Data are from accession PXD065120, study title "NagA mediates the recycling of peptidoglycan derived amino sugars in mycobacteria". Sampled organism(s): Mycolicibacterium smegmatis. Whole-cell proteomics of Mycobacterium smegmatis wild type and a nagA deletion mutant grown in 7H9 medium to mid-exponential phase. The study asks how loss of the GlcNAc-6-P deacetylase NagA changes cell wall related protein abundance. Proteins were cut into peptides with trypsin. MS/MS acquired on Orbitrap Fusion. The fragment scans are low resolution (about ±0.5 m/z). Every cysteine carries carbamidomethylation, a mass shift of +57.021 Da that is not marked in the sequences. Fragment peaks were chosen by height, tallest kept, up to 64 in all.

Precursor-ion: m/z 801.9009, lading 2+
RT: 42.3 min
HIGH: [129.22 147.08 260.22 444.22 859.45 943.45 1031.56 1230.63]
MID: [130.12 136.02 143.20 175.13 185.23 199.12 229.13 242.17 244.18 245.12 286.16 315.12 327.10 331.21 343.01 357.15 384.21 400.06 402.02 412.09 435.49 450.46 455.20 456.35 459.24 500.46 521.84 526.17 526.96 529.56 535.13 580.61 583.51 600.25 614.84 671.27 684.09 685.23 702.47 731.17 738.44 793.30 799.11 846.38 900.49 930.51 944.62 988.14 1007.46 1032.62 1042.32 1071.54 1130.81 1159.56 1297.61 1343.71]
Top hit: AAFDHEQTCVAIIK
How sure: 0.99
PTMs: only the fixed ones
Calculated monoisotopic mass: 1601.7872 Da
Source protein: Bifunctional purine biosynthesis protein PurH (purH, I7GFE4)
Species: Mycolicibacterium smegmatis
Stretches of unproven order: F3-E6, Q7-T8, C9-V10
Ion assignments: 129.22: y1-18, 143.20: b2, 147.08: y1, 242.17: y2-18, 260.22: y2, 444.22: y4, 671.27: b6, 731.17: y12(2+), 793.30: p-18(2+), 900.49: b8, 1042.32: b9-18, 1159.56: b10, 1230.63: b11, 1343.71: b12